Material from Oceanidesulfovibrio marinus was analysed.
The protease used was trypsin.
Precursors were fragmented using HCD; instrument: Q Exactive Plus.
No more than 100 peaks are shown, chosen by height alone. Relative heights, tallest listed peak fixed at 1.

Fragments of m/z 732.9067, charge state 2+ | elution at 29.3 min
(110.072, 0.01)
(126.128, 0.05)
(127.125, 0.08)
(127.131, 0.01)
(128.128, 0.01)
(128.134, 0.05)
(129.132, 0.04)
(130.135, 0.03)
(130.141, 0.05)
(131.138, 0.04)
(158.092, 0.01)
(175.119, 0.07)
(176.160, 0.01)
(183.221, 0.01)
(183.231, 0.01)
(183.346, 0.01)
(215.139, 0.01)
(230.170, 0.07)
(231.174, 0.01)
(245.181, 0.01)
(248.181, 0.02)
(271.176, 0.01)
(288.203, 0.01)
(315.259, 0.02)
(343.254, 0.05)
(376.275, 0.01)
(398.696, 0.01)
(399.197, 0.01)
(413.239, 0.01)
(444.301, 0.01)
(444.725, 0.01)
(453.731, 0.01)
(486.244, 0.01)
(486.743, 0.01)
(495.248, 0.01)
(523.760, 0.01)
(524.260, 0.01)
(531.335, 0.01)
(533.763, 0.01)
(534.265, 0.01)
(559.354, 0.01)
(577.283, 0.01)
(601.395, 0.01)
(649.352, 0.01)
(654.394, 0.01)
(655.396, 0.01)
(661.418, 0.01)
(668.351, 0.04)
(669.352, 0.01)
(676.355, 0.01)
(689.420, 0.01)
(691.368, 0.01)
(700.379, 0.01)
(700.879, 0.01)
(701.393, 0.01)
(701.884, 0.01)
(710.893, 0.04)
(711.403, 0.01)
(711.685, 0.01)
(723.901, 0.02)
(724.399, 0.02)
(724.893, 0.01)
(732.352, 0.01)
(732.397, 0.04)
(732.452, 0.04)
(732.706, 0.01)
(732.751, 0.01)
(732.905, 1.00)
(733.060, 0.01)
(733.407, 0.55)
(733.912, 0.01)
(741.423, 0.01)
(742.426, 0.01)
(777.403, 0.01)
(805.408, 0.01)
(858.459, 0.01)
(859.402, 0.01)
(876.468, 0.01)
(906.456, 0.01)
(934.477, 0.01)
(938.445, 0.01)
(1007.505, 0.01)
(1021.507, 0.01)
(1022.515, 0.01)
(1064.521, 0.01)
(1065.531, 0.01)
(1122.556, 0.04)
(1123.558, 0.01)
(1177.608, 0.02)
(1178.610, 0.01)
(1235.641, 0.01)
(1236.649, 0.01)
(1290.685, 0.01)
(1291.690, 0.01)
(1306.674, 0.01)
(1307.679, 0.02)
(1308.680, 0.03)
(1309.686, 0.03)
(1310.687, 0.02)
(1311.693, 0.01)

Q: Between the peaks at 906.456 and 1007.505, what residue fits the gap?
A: Observed difference: 101.049. Matching residue: threonine (T). Residue mass: 101.048.

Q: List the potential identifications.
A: (tmt)-LTSC(cam)NTTGLIR (prob. 99%)

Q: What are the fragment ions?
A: 175.119 is y1; 288.203 is y2; 559.354 is y5; 934.477 is y8; 1021.507 is y9; 1122.556 is y10; 343.254 is b1; 444.301 is b2; 531.335 is b3; 691.368 is b4; 805.408 is b5; 906.456 is b6; 1007.505 is b7; 1064.521 is b8; 1177.608 is b9; 1290.685 is b10; 158.092 is y1-NH3; 271.176 is y2-NH3; 315.259 is a1; 723.901 is p-H2O(2+); 732.905 is p(2+); 230.170 is tag ion; 126.128 is reporter; 127.125 is reporter; 127.131 is reporter; 128.128 is reporter; 128.134 is reporter; 129.132 is reporter; 130.135 is reporter; 130.141 is reporter; 131.138 is reporter; 231.174 is tag ion+i; 724.399 is p-H2O(2+)+i; 733.407 is p(2+)+i; 733.912 is p(2+)+2i; 1022.515 is y9+i; 1065.531 is b8+i; 1123.558 is y10+i; 1178.610 is b9+i; 1291.690 is b10+i

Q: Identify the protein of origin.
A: Type II glyceraldehyde-3-phosphate dehydrogenase (DQK91_05235, A0A6P1ZL63), residues 138 to 148.

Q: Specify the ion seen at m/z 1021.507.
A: The signal at m/z 1021.507 corresponds to y9, namely the last 9 residues (SCNTTGLIR), charge 1+.